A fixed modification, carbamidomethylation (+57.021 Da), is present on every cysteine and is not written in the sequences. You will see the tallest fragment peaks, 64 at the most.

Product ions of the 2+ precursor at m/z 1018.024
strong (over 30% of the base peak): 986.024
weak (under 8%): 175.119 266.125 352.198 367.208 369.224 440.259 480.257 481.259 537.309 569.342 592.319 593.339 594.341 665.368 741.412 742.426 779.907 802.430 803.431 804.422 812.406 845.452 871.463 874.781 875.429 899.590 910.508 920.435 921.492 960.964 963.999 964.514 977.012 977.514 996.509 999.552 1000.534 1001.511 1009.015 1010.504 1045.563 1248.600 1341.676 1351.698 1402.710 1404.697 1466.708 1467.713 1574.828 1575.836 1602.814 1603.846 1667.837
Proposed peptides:
  IVAERPGTNSTGPAPM(ox)APPR: 0.90
Modified residues: oxidation on M16
Elemental formula: C86H143N27O28S
Theoretical neutral mass: 2034.0317 Da
Share of listed intensity explained: 61%
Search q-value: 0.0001
Protein: Transcription intermediary factor 1-beta (TRIM28, Q13263)
Taxon: Homo sapiens
Order not shown by the fragments: I1-R5, P6-S10, T11-A14, P15-M16
Identified fragments:
m/z 175.12: y1+
m/z 352.20: y3-NH3+
m/z 369.22: y3+
m/z 440.26: y4+
m/z 569.34: b5+
m/z 921.49: b9-NH3+
m/z 986.02: precursor-CH4SO++
m/z 1009.02: precursor-H2O++
m/z 1010.50: y10+
m/z 1351.70: b14+
m/z 1402.71: y15-CH4SO+
m/z 1466.71: y15+
m/z 1467.71: y15+ isotope
m/z 1602.81: b17-CH4SO+

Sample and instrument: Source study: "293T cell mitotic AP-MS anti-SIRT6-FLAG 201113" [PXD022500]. The material is from Homo sapiens. Recorded for this sample: strain: HEK293T; material: cells; treatment: paclitaxel (mitotic arrest); time: mitosis; medium: DMEM with 10% fetal bovine serum; extract: anti-FLAG immunoprecipitation, in-gel digest. Cleavage enzyme: trypsin. Spectra from Q Exactive HF, fragmentation method HCD.